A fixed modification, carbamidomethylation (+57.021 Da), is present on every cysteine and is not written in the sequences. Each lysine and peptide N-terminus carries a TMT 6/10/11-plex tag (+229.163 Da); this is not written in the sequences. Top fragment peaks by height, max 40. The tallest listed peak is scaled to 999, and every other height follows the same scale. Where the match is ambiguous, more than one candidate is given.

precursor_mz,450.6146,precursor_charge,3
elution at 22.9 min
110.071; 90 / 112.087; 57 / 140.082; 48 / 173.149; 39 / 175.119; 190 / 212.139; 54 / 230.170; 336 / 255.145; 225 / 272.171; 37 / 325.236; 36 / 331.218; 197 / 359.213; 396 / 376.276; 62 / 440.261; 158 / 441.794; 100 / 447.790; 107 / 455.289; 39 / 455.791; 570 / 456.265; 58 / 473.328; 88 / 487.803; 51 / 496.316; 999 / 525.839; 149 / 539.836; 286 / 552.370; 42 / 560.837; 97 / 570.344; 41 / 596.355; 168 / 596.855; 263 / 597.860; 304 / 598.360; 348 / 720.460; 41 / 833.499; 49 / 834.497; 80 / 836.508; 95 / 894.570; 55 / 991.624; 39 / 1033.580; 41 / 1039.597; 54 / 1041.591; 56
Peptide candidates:
1. EPPKPAPR: 98%
Formula: C56[13C]8H106N14[15N]2O15 | Calculated mass: 1348.8233 Da | Precursor error: -1.0 ppm | Share of listed intensity explained: 63% | Backbone bonds with an ion: 5 of 7 | Protein: Disabled homolog 2 (Dab2, P98078) | Neutral mass: 1348.822 Da | Order not shown by the fragments: P3-K4, P5-A6
Marked peaks:
110.071; 90 n/a / 112.087; 57 imm(R-NH3) / 140.082; 48 n/a / 173.149; 39 n/a / 175.119; 190 y1 / 212.139; 54 n/a / 230.170; 336 whole tag / 255.145; 225 y2-NH3 / 272.171; 37 y2 / 325.236; 36 n/a / 331.218; 197 a1 / 359.213; 396 b1 / 376.276; 62 n/a / 440.261; 158 y4 / 441.794; 100 n/a / 447.790; 107 y6^2 / 455.289; 39 n/a / 455.791; 570 b4^2 / 456.265; 58 b2 / 473.328; 88 n/a / 487.803; 51 y7-NH3^2 / 496.316; 999 y7^2 / 525.839; 149 n/a / 539.836; 286 b6^2 / 552.370; 42 internal PPK / 560.837; 97 n/a / 570.344; 41 n/a / 596.355; 168 n/a / 596.855; 263 n/a / 597.860; 304 n/a / 598.360; 348 n/a / 720.460; 41 internal PPKPA / 833.499; 49 n/a / 834.497; 80 n/a / 836.508; 95 n/a / 894.570; 55 y6 / 991.624; 39 y7 / 1033.580; 41 n/a / 1039.597; 54 n/a / 1041.591; 56 n/a

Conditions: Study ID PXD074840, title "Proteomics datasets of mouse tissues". Organism(s): Mus musculus. Digestion of the proteins employed trypsin. How were the spectra acquired? On Orbitrap Exploris 240, using HCD.